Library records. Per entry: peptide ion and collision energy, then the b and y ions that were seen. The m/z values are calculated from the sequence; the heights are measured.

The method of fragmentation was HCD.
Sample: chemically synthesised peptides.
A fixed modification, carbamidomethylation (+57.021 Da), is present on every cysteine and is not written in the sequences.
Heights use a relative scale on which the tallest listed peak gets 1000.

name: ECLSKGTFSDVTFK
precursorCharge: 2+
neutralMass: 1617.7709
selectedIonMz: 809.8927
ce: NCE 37
MZ: [147.113, 290.081, 294.181, 395.229, 403.165, 490.197, 494.297, 565.298, 608.814, 609.324, 618.292, 675.313, 696.356, 745.371, 776.361, 843.425, 923.429, 944.472, 1001.494, 1125.488, 1129.589, 1216.621, 1329.705]
h: [630, 1000, 650, 490, 140, 140, 250, 30, 30, 110, 80, 70, 160, 30, 60, 110, 60, 90, 370, 90, 140, 160, 50]
label: ["y(1)", "b(2)", "y(2)", "y(3)", "b(3)", "b(4)", "y(4)", "y(10)++", "y(11)++", "y(5)", "b(5)", "b(6)", "y(6)", "y(13)++", "b(7)", "y(7)", "b(8)", "y(8)", "y(9)", "b(10)", "y(10)", "y(11)", "y(12)"]

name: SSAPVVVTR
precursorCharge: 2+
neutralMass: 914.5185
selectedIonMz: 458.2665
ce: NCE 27
MZ: [175.071, 175.119, 246.108, 276.167, 335.716, 343.161, 371.235, 375.235, 442.230, 474.303, 573.372, 670.425, 741.462, 828.494]
h: [70, 100, 30, 30, 1000, 10, 130, 120, 10, 390, 240, 920, 150, 10]
label: ["b(2)", "y(1)", "b(3)", "y(2)", "y(6)++", "b(4)", "y(7)++", "y(3)", "b(5)", "y(4)", "y(5)", "y(6)", "y(7)", "y(8)"]

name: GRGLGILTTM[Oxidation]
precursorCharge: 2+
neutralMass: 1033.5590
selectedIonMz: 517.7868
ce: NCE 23
MZ: [166.053, 214.130, 267.101, 334.216, 368.149, 384.235, 384.740, 435.264, 441.257, 481.233, 554.341, 594.317, 651.338, 667.425, 768.473, 821.444, 869.520]
h: [830, 20, 910, 20, 600, 80, 20, 30, 30, 400, 560, 20, 40, 1000, 860, 20, 770]
label: ["y(1)", "b(2)", "y(2)", "b(7)++", "y(3)", "b(4)", "b(8)++", "b(9)++", "b(5)", "y(4)", "b(6)", "y(5)", "y(6)", "b(7)", "b(8)", "y(8)", "b(9)"]

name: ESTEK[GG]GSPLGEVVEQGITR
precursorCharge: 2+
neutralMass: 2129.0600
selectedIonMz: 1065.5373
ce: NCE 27
MZ: [175.119, 276.167, 389.251, 446.272, 447.172, 574.331, 689.310, 703.373, 746.332, 802.442, 833.364, 842.455, 901.510, 906.976, 930.416, 957.500, 1001.016, 1030.553, 1043.500, 1087.574, 1100.522, 1200.658, 1229.564, 1297.711, 1328.633, 1384.743, 1427.701, 1441.765, 1683.902]
h: [70, 80, 20, 130, 20, 150, 160, 240, 70, 210, 230, 270, 170, 80, 20, 90, 50, 90, 100, 360, 20, 60, 50, 1000, 50, 200, 50, 630, 40]
label: ["y(1)", "y(2)", "y(3)", "y(4)", "b(4)", "y(5)", "b(5)", "y(6)", "b(6)", "y(7)", "b(7)", "y(15)++", "y(8)", "y(16)++", "b(8)", "y(17)++", "y(18)++", "y(9)", "b(9)", "y(10)", "b(10)", "y(11)", "b(11)", "y(12)", "b(12)", "y(13)", "b(13)", "y(14)", "y(15)"]

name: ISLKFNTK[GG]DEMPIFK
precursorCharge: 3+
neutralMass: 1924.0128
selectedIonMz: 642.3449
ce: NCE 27
MZ: [147.113, 201.123, 294.181, 295.189, 407.265, 442.302, 504.318, 523.803, 561.287, 581.317, 589.371, 611.810, 635.359, 645.838, 668.832, 703.414, 711.358, 742.366, 759.885, 764.401, 804.461, 806.414, 816.427, 862.956, 879.428, 889.961, 906.472, 1121.566, 1222.614, 1336.657, 1483.725]
h: [80, 280, 150, 10, 20, 20, 290, 50, 70, 60, 20, 80, 120, 40, 10, 60, 40, 70, 40, 140, 80, 250, 30, 470, 420, 20, 1000, 40, 20, 30, 30]
label: ["y(1)", "b(2)", "y(2)", "b(5)++", "y(3)", "b(4)", "y(4)", "b(8)++", "y(8)++", "b(9)++", "b(5)", "y(9)++", "y(5)", "b(10)++", "y(10)++", "b(6)", "b(11)++", "y(11)++", "b(12)++", "y(6)", "b(7)", "y(12)++", "b(13)++", "y(13)++", "y(7)", "b(14)++", "y(14)++", "y(8)", "y(9)", "y(10)", "y(11)"]

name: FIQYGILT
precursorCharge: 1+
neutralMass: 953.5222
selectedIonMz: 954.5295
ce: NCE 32
MZ: [261.160, 389.218, 552.282, 566.318, 609.303, 694.377, 722.387, 807.461, 835.471]
h: [480, 1000, 140, 140, 620, 220, 230, 20, 20]
label: ["b(2)", "b(3)", "b(4)", "y(5)", "b(5)", "y(6)", "b(6)", "y(7)", "b(7)"]